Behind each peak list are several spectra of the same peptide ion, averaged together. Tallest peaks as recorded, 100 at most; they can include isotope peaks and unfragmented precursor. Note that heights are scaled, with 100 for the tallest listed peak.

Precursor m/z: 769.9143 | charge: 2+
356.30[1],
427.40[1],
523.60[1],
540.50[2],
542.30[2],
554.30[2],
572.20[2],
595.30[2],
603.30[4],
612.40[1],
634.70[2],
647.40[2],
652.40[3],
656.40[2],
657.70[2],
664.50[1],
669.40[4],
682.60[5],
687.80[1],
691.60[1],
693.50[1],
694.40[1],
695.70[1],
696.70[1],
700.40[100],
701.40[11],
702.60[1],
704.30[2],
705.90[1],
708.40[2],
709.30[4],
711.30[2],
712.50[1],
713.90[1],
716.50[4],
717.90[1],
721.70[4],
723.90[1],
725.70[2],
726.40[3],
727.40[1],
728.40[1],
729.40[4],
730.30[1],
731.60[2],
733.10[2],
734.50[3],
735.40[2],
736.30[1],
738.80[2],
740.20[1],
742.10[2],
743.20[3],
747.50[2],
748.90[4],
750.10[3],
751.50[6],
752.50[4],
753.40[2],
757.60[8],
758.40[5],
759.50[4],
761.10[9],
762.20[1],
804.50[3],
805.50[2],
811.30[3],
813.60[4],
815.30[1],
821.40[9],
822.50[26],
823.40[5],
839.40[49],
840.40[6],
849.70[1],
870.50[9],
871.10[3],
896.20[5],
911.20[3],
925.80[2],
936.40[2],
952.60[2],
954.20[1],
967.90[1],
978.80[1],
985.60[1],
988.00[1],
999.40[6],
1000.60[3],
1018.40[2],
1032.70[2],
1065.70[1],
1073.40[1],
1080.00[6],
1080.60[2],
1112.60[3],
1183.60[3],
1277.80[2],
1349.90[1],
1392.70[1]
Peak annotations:
603.30,y5
652.40,b6-NH3
669.40,b6
700.40,y6
701.40,y6 M+1
708.40,b7-H2O
709.30,b7-NH3
726.40,b7
727.40,b7 M+1
761.10,parent-H2O++
813.60,y7
821.40,b8-H2O
822.50,b8-NH3
823.40,b8-NH3 M+1
839.40,b8
840.40,b8 M+1
870.50,y8
936.40,b9
1183.60,y11
Peptide: NLQALEGIPPPFDK
P(correct): 99%
Modifications: none
Molecular formula: C71H111N17O21
Share of listed intensity explained: 59%
Protein match: Large ribosomal subunit protein uL13C (rpl1603, O43004)
Protein positions: 102-115
Stretches of unproven order: N1-Q3, A4-E6, P10-K14

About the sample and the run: Source organism: Schizosaccharomyces pombe. The spectra were recorded with CID fragmentation. Fragments were measured at unit resolution, so match them within 0.5 m/z.